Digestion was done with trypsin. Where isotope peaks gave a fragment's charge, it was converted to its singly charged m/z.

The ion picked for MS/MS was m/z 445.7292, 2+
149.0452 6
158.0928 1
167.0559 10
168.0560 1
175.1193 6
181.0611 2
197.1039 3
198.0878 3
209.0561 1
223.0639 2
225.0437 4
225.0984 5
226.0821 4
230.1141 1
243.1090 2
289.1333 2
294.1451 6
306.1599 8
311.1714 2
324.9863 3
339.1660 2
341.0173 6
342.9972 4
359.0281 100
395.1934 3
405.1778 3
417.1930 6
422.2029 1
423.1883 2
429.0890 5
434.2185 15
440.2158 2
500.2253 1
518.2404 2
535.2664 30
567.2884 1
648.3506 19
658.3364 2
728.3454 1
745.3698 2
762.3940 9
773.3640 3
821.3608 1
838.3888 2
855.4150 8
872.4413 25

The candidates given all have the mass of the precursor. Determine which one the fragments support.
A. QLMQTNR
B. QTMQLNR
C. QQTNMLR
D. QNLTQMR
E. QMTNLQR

Select D (QNLTQMR).

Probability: 99%
Annotation:
ion	m/z
y1-NH3	158.0928
y1	175.1193
b2-H2O	225.0984
b2-NH3	226.0821
b2	243.1090
y2-NH3	289.1333
y2	306.1599
b3-NH3	339.1660
y3-NH3	417.1930
y3	434.2185
b4-NH3	440.2158
y4-NH3	518.2404
y4	535.2664
b5-H2O	567.2884
y5	648.3506
y6-NH3	745.3698
y6	762.3940